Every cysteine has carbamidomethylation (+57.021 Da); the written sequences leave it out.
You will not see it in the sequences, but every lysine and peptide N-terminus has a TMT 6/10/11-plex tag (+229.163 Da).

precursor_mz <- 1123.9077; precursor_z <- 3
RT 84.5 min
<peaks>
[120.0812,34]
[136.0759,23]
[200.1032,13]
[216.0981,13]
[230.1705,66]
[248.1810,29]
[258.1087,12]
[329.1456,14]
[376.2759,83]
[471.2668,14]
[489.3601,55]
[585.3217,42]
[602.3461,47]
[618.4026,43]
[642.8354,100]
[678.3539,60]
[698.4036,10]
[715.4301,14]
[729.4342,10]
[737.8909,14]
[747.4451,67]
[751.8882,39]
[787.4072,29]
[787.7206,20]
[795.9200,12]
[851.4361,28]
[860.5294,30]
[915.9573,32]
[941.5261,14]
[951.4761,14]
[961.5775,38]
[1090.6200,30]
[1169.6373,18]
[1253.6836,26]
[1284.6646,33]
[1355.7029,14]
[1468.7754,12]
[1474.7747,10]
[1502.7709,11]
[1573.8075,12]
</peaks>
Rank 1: TRDLPELDDAFAQEASQYETIEELK
Estimated confidence: high
Elemental formula: C142[13C]8H235N33[15N]2O52
Monoisotopic mass: 3368.7029 Da
Precursor mass error: -0.5 ppm
Matched intensity: 94%
Measured neutral mass: 3368.701 Da
Order not fixed by the main ion series: T1-D3, P5-E6, L7-D8, S16-Q17
Fragment matches: 642.84 b9(2+) | 376.28 y1 | 747.45 y4 | 230.17 whole tag | 678.35 b10(2+) | 489.36 y2 | 602.35 b3 | 618.40 y3 | 585.32 b8(2+) | 751.89 b11(2+) | 961.58 y6 | 120.08 immonium F | 1284.66 b9 | 915.96 b14(2+) | 860.53 y5 | 1090.62 y7 | 787.41 b12(2+) | 851.44 b13(2+) | 1253.68 y8 | 136.08 immonium Y | 1169.64 b8 | 941.53 b6 | 471.27 b6(2+) | 715.43 b4 | 1355.70 b10 | 951.48 b15(2+) | 329.15 int. AQE | 216.10 int. SQ | 200.10 int. AQ | 1468.78 y10 | 1573.81 b12 | 258.11 int. QE | 1502.77 b11 | 729.43 y4-H2O | 698.40 b4-NH3 | 1474.77 a11

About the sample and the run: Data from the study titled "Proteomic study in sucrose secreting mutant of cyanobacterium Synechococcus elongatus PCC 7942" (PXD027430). The sample was obtained from Synechococcus elongatus PCC 7942 = FACHB-805. Proteolysis was carried out with trypsin. Note that the instrument was Q Exactive HF.